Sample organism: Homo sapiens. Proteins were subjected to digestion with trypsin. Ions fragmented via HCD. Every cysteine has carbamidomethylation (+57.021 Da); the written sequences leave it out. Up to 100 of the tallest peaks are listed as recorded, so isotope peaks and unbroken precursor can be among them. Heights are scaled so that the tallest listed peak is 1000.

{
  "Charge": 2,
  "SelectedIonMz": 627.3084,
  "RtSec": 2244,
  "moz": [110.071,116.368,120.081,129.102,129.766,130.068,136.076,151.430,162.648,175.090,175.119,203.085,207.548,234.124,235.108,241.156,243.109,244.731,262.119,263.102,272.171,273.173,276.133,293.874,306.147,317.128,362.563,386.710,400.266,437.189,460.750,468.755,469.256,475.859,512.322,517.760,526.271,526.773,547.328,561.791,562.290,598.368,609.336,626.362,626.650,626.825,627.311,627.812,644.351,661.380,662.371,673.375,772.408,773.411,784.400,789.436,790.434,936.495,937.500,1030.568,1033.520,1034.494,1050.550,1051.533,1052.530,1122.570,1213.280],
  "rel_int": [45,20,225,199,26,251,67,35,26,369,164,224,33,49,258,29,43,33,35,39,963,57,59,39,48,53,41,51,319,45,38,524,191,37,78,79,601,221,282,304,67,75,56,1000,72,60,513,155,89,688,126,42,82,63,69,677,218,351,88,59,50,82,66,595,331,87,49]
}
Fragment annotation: 120.081: imm(F), 175.090: a2, 175.119: y1, 203.085: b2, 234.124: internal-NF-CO, 235.108: internal-N[+0.9840]F-CO, 243.109: internal-QN, 262.119: internal-NF, 263.102: internal-N[+0.9840]F, 272.171: y2, 273.173: y2 iso1, 276.133: internal-FQ, 386.710: y6-NH3++, 400.266: y3, 468.755: y7++, 469.256: y7++ iso1, 517.760: y8-NH3++, 526.271: y8++, 526.773: y8++ iso1, 547.328: y4, 561.791: y9++, 562.290: y9++ iso1, 627.311: precursor++, 627.812: precursor++ iso1, 644.351: y5-NH3, 661.380: y5, 772.408: y6-NH3, 773.411: y6-NH3 iso1, 789.436: y6, 790.434: y6 iso1, 936.495: y7, 937.500: y7 iso1, 1034.494: y8-NH3, 1051.533: y8, 1052.530: y8 iso1, 1122.570: y9
Proposed sequence: MAN[+0.9840]FQNFKPR
Confidence in the match: 99%
Mods: deamidation on N3
Formula: C56H84N16O15S
Theoretical neutral mass: 1252.6023 Da
Error: -0.0 ppm
Matched intensity: 76%
Backbone bonds with an ion: 9 of 9
From protein: Hypoxia-inducible factor 1-alpha inhibitor (HIF1AN, Q9NWT6)
Residues: 108-117
Organism: Homo sapiens
Order not shown by the fragments: none